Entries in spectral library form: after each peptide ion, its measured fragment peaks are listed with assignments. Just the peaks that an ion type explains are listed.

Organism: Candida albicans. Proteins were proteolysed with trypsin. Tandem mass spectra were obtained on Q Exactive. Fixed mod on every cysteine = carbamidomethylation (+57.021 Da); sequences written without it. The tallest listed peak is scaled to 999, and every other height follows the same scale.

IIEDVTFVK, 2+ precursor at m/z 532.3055
74.06[94] <immonium T>
84.05[64] <immonium E-H2O>
84.08[174] <immonium K-NH3>
86.10[999] <immonium L/I>
88.04[25] <immonium D>
102.06[39] <immonium E>
120.08[164] <immonium F>
129.10[257] <y1-H2O>
130.09[52] <y1-NH3>
147.11[94] <y1>
199.18[237] <a2>
227.17[53] <b2>
246.18[32] <y2>
393.25[27] <y3>
593.37[33] <y5>
708.38[40] <y6>
837.43[78] <y7>
Est. probability: 99%

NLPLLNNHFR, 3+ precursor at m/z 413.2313
86.10[999] <immonium L/I>
110.07[160] <immonium H>
120.08[211] <immonium F>
175.12[275] <y1>
200.14[568] <a2>
322.19[95] <y2>
459.25[113] <y3>
573.29[80] <y4>
687.33[285] <y5>
800.42[566] <y6>
913.49[151] <y7>
Est. probability: 99%